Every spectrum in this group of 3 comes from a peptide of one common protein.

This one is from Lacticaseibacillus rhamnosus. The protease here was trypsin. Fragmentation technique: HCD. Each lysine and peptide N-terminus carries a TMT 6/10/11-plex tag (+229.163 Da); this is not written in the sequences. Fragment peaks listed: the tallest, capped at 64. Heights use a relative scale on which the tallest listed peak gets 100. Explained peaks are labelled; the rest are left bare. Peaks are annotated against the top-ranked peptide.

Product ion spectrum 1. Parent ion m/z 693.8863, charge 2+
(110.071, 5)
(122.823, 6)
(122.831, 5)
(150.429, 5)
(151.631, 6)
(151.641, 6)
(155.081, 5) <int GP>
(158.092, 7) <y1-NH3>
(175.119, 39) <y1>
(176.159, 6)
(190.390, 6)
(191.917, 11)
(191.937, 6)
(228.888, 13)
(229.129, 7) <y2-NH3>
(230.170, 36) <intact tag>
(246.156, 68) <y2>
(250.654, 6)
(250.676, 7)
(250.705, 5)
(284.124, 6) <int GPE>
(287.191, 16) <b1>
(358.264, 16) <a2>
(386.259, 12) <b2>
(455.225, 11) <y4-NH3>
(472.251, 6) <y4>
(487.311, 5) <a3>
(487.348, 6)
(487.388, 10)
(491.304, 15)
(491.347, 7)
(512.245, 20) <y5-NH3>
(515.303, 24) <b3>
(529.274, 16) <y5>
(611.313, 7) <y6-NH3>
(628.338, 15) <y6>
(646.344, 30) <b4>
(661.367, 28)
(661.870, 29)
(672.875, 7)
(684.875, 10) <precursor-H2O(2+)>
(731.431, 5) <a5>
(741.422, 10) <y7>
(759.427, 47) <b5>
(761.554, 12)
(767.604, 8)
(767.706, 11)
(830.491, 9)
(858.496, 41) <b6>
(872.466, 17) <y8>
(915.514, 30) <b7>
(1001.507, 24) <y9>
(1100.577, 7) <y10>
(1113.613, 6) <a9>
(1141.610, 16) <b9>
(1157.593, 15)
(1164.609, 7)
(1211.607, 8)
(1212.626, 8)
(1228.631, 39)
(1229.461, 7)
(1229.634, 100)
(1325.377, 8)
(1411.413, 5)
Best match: GVEMIVGPEAR
Confidence: confident, 99%
Runners-up: -

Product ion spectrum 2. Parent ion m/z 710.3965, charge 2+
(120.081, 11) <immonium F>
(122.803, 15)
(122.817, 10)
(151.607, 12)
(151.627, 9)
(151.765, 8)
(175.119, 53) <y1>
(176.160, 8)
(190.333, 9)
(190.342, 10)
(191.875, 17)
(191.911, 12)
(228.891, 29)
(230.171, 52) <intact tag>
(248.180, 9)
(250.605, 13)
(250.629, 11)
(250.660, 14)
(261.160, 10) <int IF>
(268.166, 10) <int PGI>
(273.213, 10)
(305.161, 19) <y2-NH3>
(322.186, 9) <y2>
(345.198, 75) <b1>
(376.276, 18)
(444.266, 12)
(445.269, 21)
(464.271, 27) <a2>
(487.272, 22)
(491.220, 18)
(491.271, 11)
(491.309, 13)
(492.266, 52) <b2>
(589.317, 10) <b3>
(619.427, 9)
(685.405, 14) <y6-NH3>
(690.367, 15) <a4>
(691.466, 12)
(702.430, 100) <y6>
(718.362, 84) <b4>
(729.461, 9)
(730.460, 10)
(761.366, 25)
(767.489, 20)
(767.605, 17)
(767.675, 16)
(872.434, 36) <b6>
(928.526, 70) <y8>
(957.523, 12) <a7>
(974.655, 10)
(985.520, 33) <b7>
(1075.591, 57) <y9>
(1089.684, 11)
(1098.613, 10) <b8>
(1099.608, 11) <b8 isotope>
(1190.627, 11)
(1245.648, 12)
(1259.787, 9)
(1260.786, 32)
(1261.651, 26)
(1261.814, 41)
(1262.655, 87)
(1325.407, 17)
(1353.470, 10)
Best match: DFPEPGIIFR
Confidence: confident, 99%
Runners-up: -

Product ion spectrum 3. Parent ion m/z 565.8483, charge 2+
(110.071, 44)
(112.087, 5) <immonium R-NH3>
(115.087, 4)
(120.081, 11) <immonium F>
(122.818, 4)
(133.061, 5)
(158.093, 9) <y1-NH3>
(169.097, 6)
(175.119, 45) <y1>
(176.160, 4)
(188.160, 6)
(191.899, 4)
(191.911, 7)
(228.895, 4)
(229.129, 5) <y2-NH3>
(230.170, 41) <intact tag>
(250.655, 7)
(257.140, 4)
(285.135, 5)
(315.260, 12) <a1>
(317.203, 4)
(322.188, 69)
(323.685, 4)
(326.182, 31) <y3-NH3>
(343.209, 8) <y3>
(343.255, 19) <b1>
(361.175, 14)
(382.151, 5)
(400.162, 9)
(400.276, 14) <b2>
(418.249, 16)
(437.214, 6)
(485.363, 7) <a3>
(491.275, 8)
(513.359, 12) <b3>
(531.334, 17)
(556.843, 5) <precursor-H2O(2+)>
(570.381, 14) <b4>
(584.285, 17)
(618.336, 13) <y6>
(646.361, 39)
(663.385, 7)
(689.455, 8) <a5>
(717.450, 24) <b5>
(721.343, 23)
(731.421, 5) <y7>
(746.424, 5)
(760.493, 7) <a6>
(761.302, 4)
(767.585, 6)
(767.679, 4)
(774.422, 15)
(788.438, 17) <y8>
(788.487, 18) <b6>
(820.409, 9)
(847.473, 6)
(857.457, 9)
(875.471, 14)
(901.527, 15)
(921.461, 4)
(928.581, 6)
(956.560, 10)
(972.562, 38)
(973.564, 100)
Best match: LGIGFAPAR
Confidence: confident, 99%
Runners-up: -
Likely co-fragmented peptide: STLDQTVHFDFR, charge 3, m/z 565.63; its peaks: 322.188 = y2 | 418.249 = b2 | 437.214 = y3 | 531.334 = b3 | 584.285 = y4 | 646.361 = b4 | 721.343 = y5 | 774.422 = b5 | 820.409 = y6 | 875.471 = b6 | 921.461 = y7

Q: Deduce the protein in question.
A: Adenine phosphoribosyltransferase (apt, A0AAQ2MYP3).

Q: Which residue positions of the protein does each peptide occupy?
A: DFPEPGIIFR (14-23), GVEMIVGPEAR (50-60), LGIGFAPAR (72-80).

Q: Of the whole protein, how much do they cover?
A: Together they cover 30 out of 175 residues (17%).